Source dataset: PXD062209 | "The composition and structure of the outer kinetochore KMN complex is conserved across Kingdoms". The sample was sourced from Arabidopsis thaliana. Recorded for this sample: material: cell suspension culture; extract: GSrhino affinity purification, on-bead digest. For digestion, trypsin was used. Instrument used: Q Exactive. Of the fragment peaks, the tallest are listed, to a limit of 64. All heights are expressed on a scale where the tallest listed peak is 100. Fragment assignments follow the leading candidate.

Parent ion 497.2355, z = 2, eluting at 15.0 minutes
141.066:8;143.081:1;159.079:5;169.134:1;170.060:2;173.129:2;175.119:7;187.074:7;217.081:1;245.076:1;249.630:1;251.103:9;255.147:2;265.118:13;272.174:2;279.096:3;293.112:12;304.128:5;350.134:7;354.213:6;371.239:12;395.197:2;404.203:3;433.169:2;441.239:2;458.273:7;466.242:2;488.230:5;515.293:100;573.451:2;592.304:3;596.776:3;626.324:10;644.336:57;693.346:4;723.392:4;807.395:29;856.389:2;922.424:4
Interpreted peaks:
- 175.119: y1 +R
- 371.239: y3 +PV
- 458.273: y4 +S
- 515.293: y5 +G
- 644.336: y6 +E
- 807.395: y7 +Y
- 404.203: y7++
- 922.424: y8 +D
- 187.074: b2 +AD
- 350.134: b3 +Y
- 354.213: y3-NH3
- 626.324: y6-H2O
- 395.197: y7-H2O++
- 159.079: a2
- 488.230: p-H2O++
- 251.103: int(DY-CO)
- 265.118: int(YE-CO)
- 279.096: int(DY)
- 293.112: int(YE)
Potential peptides:
- ADYEGSPVR 99%
Chemical formula: C42H64N12O16
Theoretical neutral mass: 992.4563 Da
Backbone bonds with an ion: 7 of 8
Precursor neutral mass: 992.456 Da